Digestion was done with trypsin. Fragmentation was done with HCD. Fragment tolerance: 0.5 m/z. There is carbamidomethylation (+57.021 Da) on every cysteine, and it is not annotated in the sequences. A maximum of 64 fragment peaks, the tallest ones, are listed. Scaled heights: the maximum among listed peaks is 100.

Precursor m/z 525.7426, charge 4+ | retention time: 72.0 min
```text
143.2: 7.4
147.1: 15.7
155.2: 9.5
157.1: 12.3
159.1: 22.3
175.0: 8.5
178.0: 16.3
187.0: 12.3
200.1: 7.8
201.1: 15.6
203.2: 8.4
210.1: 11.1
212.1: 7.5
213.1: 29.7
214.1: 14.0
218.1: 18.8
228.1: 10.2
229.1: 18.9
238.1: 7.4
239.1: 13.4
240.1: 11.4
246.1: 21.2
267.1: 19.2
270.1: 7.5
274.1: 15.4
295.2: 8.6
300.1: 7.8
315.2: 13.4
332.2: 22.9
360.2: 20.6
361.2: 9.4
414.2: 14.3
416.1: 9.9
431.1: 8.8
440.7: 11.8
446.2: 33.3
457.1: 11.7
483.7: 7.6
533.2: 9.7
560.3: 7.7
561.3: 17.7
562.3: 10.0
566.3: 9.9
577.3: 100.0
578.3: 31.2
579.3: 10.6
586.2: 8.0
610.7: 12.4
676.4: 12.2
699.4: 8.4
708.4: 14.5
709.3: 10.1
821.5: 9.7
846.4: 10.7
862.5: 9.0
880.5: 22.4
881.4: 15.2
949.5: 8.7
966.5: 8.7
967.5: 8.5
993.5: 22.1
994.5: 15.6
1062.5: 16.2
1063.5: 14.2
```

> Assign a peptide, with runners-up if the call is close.
FFEHFGDLSSADAVMNNAK (prob. 99%)

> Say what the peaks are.
147.1,y1
200.1,y2-18
201.1,y2-17
218.1,y2
267.1,a2
295.2,b2
332.2,y3
440.7,b7(2+)
446.2,y4
533.2,a4
560.3,y5-17
561.3,b4
577.3,y5
578.3,y5+i
610.7,y12(2+) or b11-18(2+)
676.4,y6
708.4,b5
862.5,y8
880.5,b7
881.4,b7+i
993.5,b8
994.5,b8+i
1062.5,b9-18

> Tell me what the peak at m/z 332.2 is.
The ion observed at m/z 332.2 is y3. It represents the last 3 residues (NAK), charge 1+.

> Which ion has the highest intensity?
Ion: y5. m/z: 577.3. Corresponds to the last 5 residues (MNNAK), charge 1+.